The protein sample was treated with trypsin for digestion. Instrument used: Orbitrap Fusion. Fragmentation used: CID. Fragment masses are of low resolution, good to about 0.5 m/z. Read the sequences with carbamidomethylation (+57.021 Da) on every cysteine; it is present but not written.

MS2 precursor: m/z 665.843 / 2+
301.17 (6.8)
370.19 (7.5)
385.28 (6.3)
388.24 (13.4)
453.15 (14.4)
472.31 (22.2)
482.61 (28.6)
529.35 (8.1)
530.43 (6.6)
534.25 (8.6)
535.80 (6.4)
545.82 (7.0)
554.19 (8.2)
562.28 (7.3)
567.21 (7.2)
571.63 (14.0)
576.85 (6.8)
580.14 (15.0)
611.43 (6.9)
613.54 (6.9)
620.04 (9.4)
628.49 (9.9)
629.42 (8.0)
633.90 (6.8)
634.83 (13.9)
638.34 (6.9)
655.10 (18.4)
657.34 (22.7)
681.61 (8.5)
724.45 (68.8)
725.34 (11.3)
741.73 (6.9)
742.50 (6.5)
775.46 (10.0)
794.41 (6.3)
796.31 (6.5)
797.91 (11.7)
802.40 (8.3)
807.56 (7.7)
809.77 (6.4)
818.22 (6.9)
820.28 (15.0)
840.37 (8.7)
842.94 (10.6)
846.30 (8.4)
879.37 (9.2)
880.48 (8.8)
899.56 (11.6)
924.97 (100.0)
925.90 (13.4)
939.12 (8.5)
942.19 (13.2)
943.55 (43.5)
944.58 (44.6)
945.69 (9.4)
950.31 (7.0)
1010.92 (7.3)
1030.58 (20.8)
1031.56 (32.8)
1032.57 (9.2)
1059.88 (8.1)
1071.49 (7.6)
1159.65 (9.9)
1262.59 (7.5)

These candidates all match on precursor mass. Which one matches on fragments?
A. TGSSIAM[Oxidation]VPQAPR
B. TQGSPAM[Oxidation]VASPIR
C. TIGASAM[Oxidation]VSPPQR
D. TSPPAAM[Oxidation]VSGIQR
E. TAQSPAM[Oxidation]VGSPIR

The answer is E, TAQSPAM[Oxidation]VGSPIR. Matches among the b and y ions: 1 for A, 2 for B, 2 for C, 1 for D and 12 for E.

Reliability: almost certain
Marked peaks: [(385.28, "y3"), (472.31, "y4"), (529.35, "y5"), (628.49, "y6"), (775.46, "y7"), (943.55, "y9"), (1030.58, "y10"), (580.14, "y11²⁺"), (301.17, "b3"), (388.24, "b4"), (802.40, "b8"), (611.43, "y6-NH3"), (370.19, "b4-H2O")]